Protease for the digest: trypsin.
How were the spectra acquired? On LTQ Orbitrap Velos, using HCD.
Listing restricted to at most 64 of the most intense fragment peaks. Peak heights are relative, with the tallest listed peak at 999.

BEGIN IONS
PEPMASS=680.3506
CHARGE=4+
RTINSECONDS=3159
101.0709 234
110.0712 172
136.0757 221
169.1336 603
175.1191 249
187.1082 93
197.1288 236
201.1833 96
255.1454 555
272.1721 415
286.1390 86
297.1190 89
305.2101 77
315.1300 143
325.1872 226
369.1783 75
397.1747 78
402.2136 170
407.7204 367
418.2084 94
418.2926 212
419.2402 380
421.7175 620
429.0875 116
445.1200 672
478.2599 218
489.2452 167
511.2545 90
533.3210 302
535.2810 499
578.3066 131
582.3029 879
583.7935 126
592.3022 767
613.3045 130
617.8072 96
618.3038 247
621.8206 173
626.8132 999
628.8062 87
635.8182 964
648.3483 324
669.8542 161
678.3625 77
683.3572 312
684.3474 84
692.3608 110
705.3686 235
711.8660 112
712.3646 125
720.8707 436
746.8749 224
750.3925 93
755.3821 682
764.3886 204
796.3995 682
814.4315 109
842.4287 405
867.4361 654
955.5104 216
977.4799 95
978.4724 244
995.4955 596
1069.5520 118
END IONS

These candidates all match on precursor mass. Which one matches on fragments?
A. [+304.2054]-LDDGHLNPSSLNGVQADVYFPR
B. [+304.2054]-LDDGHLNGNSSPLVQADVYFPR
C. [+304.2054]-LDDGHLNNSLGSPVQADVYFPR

The answer is C. b and y ions that find a matching peak: 18 for A, 17 for B and 22 for C.

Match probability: 99%
Assigned peaks:
mz,ion
101.0709,imm Q
110.0712,imm H
136.0757,imm Y
169.1336,internal-PV-CO
175.1191,y1
197.1288,internal-PV
255.1454,y2-NH3
272.1721,y2
286.1390,internal-ADV
305.2101,intact tag
315.1300,internal-QAD
325.1872,internal-PVQ
402.2136,y3-NH3
418.2926,b1
419.2402,y3
421.7175,b5++
478.2599,b6++
489.2452,y8-H2O++
511.2545,internal-PVQAD
533.3210,b2
535.2810,b7++
582.3029,y4
583.7935,b8-NH3++
592.3022,b8++
626.8132,b9-H2O++
635.8182,b9++
648.3483,b3
683.3572,b10-H2O++
692.3608,b10++
705.3686,b4
711.8660,b11-H2O++
712.3646,b11-NH3++
720.8707,b11++
755.3821,b12-H2O++
764.3886,b12++
796.3995,y6
814.4315,a5
842.4287,b5
867.4361,y7
955.5104,b6
977.4799,y8-H2O
978.4724,y8-NH3
995.4955,y8
1069.5520,b7